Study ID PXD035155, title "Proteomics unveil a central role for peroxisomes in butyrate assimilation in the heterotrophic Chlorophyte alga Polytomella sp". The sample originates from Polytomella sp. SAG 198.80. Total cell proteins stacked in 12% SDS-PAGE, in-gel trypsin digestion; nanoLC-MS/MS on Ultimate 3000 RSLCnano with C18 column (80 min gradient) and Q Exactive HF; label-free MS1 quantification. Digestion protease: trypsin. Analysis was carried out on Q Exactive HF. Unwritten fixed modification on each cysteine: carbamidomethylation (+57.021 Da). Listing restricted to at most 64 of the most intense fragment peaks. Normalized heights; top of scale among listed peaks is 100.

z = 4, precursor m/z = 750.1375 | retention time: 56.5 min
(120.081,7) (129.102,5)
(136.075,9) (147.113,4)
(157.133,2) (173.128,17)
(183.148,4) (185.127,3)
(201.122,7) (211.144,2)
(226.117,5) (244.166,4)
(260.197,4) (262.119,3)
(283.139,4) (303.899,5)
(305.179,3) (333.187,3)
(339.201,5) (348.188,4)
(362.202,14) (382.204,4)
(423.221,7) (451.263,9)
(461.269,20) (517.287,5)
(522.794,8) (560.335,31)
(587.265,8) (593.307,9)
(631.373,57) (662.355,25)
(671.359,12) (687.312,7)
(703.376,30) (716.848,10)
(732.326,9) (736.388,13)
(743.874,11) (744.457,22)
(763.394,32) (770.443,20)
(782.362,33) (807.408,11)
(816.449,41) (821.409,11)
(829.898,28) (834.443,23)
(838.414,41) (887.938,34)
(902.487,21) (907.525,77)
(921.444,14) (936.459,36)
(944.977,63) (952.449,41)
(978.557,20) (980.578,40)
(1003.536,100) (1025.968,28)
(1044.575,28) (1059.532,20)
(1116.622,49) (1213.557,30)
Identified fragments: y1 147.113, y3 305.179, y4 362.202, y5 461.269, y6 560.335, y7 631.373, y8 744.457, y9 907.525, y10 978.557, b2 201.122, b4 451.263, b6 662.355, b9 1059.532, b14++ 838.414, b15++ 887.938, b16++ 944.977, y1-H2O 129.102, b14-NH3++ 829.898, b16-NH3++ 936.459, a2 173.128, internal-LA-CO 157.133, internal-LA 185.127, internal-AYL 348.188, imm Y 136.075
Likeliest peptide: SIIHPNPWNKDEMLVNMAYLAVVGGTK
Estimated probability: 0.99
Elemental formula: C135H213N35O38S2 | Calculated monoisotopic mass: 2996.5252 Da | Explained intensity: 44% | Cleavages seen: 16 of 26